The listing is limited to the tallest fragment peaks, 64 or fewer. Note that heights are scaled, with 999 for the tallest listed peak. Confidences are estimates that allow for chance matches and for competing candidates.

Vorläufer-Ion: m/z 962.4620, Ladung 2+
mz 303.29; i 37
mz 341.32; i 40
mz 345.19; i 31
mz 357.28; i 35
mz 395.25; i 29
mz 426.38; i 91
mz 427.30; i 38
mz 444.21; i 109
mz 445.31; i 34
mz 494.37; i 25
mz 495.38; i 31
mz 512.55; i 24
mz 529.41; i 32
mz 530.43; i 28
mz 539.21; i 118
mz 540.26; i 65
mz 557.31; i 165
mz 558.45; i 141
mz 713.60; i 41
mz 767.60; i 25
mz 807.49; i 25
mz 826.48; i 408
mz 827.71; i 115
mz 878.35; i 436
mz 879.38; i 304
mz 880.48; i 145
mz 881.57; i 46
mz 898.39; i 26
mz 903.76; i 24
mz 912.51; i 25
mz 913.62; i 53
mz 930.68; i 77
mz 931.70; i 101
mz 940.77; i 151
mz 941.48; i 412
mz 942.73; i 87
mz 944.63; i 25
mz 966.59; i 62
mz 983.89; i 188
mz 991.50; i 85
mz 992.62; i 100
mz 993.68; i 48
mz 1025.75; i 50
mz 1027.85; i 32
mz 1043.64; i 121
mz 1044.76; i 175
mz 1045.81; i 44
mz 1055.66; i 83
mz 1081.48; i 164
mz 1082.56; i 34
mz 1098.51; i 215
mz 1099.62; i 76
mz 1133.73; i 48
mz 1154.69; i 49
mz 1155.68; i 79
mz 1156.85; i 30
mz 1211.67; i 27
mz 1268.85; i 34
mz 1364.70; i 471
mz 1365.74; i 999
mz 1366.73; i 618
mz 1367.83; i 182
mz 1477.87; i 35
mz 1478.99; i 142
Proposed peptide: unassigned
Observed mass: 1922.909 Da

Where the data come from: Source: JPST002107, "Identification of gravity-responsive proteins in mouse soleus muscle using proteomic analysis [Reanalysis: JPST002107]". The sample under study is from Mus musculus. Proteins were proteolysed with trypsin. Tandem mass spectra were obtained on LTQ Orbitrap Elite by means of CID fragmentation. Fragments were measured at unit resolution, so match them within 0.5 m/z.